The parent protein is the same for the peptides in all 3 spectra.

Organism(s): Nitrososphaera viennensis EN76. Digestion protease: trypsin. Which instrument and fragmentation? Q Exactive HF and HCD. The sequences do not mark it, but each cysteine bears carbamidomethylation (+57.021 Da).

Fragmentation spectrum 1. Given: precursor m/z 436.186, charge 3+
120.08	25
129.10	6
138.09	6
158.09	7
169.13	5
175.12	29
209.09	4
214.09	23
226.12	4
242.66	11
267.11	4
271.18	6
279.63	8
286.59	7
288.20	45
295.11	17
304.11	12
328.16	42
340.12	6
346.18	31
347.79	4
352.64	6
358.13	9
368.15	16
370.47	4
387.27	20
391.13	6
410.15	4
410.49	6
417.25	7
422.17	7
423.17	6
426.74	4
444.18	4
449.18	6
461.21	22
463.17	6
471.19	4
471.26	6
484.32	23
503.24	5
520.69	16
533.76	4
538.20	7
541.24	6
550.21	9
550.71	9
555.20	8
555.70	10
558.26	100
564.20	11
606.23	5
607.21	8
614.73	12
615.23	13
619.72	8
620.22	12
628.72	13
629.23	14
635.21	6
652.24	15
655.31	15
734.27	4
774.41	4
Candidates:
1. FM(ox)QDNPPDNGR: 99%
Fragment annotation: immonium F = 120.08 | y1-17 = 158.09 | y1 = 175.12 | y5(2+) = 279.63 | b2 = 295.11 | y6(2+) = 328.16 | y3 = 346.18 | int. QDN = 358.13 | int. M(ox)QD = 391.13 | b3 = 423.17 | y4-17 = 444.18 | y4 = 461.21 | b4 = 538.20 | y5-17 = 541.24 | y5 = 558.26 | b5-17 = 635.21 | b5 = 652.24 | y6 = 655.31

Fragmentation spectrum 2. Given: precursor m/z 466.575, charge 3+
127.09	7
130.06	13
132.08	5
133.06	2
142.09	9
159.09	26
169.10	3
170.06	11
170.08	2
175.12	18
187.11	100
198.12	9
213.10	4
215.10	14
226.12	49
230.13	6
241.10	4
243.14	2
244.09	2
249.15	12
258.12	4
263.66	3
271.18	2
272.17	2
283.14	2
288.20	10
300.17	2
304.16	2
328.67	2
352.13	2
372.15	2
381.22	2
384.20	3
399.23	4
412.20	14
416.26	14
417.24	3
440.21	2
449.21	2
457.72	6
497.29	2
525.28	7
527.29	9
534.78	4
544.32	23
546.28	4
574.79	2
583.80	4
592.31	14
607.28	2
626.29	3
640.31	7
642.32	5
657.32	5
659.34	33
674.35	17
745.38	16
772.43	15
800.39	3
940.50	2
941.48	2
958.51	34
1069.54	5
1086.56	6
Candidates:
1. DVPQWLDQQIR: 99%
Fragment annotation: immonium W = 159.09 | y1 = 175.12 | a2 = 187.11 | int. PQ-28 = 198.12 | b2 = 215.10 | int. PQ = 226.12 | int. DQ = 244.09 | y2-17 = 271.18 | int. WL-28 = 272.17 | y2 = 288.20 | int. WL = 300.17 | int. DQQ = 372.15 | y3-17 = 399.23 | int. PQW = 412.20 | y3 = 416.26 | b4 = 440.21 | int. PQWL = 525.28 | y4-17 = 527.29 | y8-18(2+) = 534.78 | y4 = 544.32 | y9-17(2+) = 583.80 | y9(2+) = 592.31 | b5 = 626.29 | int. PQWLD = 640.31 | y5-17 = 642.32 | y5 = 659.34 | y6 = 772.43 | y7-18 = 940.50 | y7-17 = 941.48 | y7 = 958.51 | y8-17 = 1069.54 | y8 = 1086.56

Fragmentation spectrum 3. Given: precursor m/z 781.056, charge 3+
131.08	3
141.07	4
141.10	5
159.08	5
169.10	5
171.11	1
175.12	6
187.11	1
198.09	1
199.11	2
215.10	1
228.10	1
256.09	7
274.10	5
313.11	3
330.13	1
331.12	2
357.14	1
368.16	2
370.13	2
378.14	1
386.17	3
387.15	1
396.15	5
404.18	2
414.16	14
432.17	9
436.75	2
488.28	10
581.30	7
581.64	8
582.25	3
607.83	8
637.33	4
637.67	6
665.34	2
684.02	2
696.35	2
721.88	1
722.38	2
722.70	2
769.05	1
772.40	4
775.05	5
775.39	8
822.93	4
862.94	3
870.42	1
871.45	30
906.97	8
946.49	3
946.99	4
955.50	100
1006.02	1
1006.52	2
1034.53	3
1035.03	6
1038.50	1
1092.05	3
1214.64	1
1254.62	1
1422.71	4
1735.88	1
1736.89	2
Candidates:
1. GTDGTPAPTTLDVQDRIDAIER: 99%
Fragment annotation: a2 = 131.08 | b2-18 = 141.07 | int. PA-28 = 141.10 | b2 = 159.08 | int. PA = 169.10 | int. TP-28 = 171.11 | y1 = 175.12 | int. DV-28 = 187.11 | int. TP = 199.11 | int. DV = 215.10 | b3-18 = 256.09 | b3 = 274.10 | b4-18 = 313.11 | b4 = 331.12 | a5 = 404.18 | b5-18 = 414.16 | b5 = 432.17 | y7(2+) = 436.75 | y4 = 488.28 | b7-18 = 582.25 | y10(2+) = 607.83 | y11(2+) = 665.34 | y12(2+) = 721.88 | y12(2+) M+1 = 722.38 | y13(2+) = 772.40 | p-18(3+) = 775.05 | p-17(3+) = 775.39 | y14(2+) = 822.93 | y15-17(2+) = 862.94 | y15(2+) = 871.45 | y16(2+) = 906.97 | y17-18(2+) = 946.49 | y17-17(2+) = 946.99 | y17(2+) = 955.50 | y18(2+) = 1006.02 | y18(2+) M+1 = 1006.52 | y19(2+) = 1034.53 | y19(2+) M+1 = 1035.03 | y20(2+) = 1092.05 | y10 = 1214.64

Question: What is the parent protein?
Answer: Uncharacterized protein (NVIE_005910, A0A060HGU1).

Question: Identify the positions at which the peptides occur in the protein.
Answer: DVPQWLDQQIR (650-660), GTDGTPAPTTLDVQDRIDAIER (869-890), FMQDNPPDNGR (934-944).

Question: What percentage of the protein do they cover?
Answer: Out of 976 residues, 44; that is 5%.